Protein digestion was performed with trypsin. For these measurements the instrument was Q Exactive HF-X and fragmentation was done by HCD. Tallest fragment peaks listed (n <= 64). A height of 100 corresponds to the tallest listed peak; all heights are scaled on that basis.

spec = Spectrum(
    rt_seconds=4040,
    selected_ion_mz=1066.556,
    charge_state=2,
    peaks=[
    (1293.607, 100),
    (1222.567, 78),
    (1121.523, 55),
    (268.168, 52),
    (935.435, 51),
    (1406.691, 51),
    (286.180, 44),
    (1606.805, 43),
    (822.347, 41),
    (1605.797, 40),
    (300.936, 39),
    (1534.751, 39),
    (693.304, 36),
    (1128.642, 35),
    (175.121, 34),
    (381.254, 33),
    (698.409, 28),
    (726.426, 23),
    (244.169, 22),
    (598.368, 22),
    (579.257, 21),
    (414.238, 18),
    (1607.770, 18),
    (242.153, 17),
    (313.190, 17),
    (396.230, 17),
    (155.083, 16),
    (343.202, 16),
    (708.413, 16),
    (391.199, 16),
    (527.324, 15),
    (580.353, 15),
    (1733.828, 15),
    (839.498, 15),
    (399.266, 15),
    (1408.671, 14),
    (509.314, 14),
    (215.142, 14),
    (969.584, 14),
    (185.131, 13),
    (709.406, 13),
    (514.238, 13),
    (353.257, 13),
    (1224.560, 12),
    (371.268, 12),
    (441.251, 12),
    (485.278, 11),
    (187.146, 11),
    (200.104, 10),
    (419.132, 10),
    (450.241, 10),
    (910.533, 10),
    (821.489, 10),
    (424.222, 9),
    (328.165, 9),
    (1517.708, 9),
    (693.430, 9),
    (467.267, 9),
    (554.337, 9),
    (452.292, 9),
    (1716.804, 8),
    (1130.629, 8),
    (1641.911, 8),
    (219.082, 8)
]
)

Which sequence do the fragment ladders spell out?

With a charge of 2+, the precursor at m/z 1066.556 amounts to 2131.097 Da as a neutral molecule.

Starting from water plus a proton (19.018), the y series reads from the C-terminus:
y1 175.121: +156.103 = R
y3 391.199: +216.078 = tentatively C + L/I, or D + T, or E + S, order unknown
y5 579.257: +188.058 = tentatively G + M, order unknown
y6 693.304: +114.047 = N
y7 822.347: +129.043 = E
y8 935.435: +113.088 = L/I
y9 1121.523: +186.088 = W
y10 1222.567: +101.044 = T
y11 1293.607: +71.040 = A
y12 1406.691: +113.084 = L/I
y13 1534.751: +128.060 = Q
y14 1605.797: +71.046 = A
The gap from the last y ion to the whole peptide (MH+) is 526.31, which corresponds to a gap that this step does not resolve

b series from the N-terminal end, starting value H+ (1.007):
b2 185.131: +184.124 = tentatively A + L/I, order unknown
b3 286.180: +101.049 = T
b4 399.266: +113.086 = L/I
b5 527.324: +128.058 = Q
b6 598.368: +71.044 = A
b7 726.426: +128.058 = Q
b8 839.498: +113.072 = L/I
b9 910.533: +71.035 = A

These steps get as far as [gap 184.124]TLQAQLATWLEN[gap 188.058][gap 216.078]R, leaving the gaps open. L stands for leucine or isoleucine, which have the same mass.

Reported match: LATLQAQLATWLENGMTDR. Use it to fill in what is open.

184.124 = LA (calculated 184.121)
188.058 = GM (calculated 188.062)
216.078 = TD (calculated 216.075)
The whole peptide comes to 2131.073 Da, against 2131.097 measured.

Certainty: 99%
What each peak is:
  175.121 y1+
  185.131 b2+
  187.146 internal TL-CO
  200.104 internal QA
  215.142 internal TL
  242.153 internal LQ
  268.168 b3-H2O+
  286.180 b3+
  313.190 internal LQA
  328.165 internal QAQ
  343.202 internal TLQ
  371.268 a4+
  381.254 b4-H2O+
  391.199 y3+
  399.266 b4+
  414.238 internal ATLQ
  441.251 internal LQAQ
  509.314 b5-H2O+
  527.324 b5+
  579.257 y5+
  580.353 b6-H2O+
  598.368 b6+
  693.304 y6+
  708.413 b7-H2O+
  709.406 b7-NH3+
  726.426 b7+
  821.489 b8-H2O+
  822.347 y7+
  839.498 b8+
  910.533 b9+
  935.435 y8+
  1121.523 y9+
  1222.567 y10+
  1293.607 y11+
  1406.691 y12+
  1517.708 y13-NH3+
  1534.751 y13+
  1605.797 y14+
  1606.805 y14+ 13C
  1716.804 y15-NH3+
  1733.828 y15+